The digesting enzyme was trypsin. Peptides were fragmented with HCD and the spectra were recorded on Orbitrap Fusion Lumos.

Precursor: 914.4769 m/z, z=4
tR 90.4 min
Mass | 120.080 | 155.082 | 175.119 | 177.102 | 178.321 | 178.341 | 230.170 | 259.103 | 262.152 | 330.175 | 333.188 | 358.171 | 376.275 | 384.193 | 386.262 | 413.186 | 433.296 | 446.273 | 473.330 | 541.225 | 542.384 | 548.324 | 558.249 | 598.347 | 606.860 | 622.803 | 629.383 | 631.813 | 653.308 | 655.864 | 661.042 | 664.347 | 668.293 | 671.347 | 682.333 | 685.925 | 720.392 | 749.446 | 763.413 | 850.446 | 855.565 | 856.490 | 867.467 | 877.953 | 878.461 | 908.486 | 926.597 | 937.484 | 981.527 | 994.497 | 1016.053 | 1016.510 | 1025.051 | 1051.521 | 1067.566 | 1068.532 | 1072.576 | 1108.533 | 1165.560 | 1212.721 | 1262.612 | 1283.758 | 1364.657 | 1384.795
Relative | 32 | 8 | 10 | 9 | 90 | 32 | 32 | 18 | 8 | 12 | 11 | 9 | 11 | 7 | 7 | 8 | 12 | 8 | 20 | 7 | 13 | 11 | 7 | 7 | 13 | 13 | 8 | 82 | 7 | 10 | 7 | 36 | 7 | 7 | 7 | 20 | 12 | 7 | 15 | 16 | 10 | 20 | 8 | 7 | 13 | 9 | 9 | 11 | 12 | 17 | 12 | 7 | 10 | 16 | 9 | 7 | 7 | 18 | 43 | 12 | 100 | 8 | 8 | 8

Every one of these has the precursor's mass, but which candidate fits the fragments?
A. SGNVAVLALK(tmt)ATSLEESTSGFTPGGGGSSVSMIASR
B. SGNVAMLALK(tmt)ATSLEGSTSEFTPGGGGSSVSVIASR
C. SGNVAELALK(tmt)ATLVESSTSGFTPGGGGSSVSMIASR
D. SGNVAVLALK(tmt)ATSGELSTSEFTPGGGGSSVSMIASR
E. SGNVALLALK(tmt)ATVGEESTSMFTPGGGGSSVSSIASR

Choice C (SGNVAELALK(tmt)ATLVESSTSGFTPGGGGSSVSMIASR). How many b and y ions does each candidate match? 17 for A, 6 for B, 24 for C, 17 for D and 6 for E.

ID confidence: 0.99
Ion assignments: 175.119 -> y1, 262.152 -> y2, 333.188 -> y3, 446.273 -> y4, 664.347 -> y6, 763.413 -> y7, 850.446 -> y8, 937.484 -> y9, 994.497 -> y10, 1051.521 -> y11, 1108.533 -> y12, 1165.560 -> y13, 1262.612 -> y14, 631.813 -> y14++, 682.333 -> y15++, 878.461 -> y34++++, 259.103 -> b3, 358.171 -> b4, 558.249 -> b6, 671.347 -> b7, 1212.721 -> b10, 606.860 -> b10++, 1283.758 -> b11, 1384.795 -> b12, 749.446 -> b13++, 622.803 -> y14-H2O++, 541.225 -> b6-NH3, 598.347 -> b10-NH3++, 330.175 -> a4, 155.082 -> internal PG, 542.384 -> internal ALK(tmt), 120.080 -> Imm-F, 230.170 -> whole tag